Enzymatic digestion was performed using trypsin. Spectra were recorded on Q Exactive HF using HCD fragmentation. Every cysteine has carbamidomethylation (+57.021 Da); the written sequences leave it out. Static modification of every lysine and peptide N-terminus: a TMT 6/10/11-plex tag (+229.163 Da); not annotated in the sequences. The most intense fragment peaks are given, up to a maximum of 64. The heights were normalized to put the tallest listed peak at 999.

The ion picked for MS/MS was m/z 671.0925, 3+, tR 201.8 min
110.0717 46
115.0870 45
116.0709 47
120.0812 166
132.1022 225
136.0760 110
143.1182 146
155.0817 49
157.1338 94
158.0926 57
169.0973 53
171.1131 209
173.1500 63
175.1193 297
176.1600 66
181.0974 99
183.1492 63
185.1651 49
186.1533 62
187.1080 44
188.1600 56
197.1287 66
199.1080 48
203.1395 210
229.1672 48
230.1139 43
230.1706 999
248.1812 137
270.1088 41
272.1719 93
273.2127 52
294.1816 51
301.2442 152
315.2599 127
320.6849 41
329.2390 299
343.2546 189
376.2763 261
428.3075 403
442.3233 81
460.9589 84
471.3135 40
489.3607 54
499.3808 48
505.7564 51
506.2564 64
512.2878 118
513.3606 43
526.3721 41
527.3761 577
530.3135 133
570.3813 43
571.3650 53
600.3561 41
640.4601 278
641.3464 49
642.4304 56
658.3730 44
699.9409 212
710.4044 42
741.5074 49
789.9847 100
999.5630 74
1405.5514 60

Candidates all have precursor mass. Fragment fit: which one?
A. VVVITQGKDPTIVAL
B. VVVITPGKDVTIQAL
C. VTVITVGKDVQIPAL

Answer: A
Count of matched b and y ions: 9 for A, 7 for B and 4 for C.

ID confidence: high, 99%
Fragment matches:
y1: 132.1022
y2: 203.1395
whole tag: 230.1706
a1: 301.2442
b1: 329.2390
b2: 428.3075
a3: 499.3808
b3: 527.3761
int. GKD: 530.3135
b4: 640.4601
b8(2+): 642.4304
int. QGKD: 658.3730
b9(2+): 699.9409
y7-H2O: 710.4044
b5: 741.5074
b11-H2O(2+): 789.9847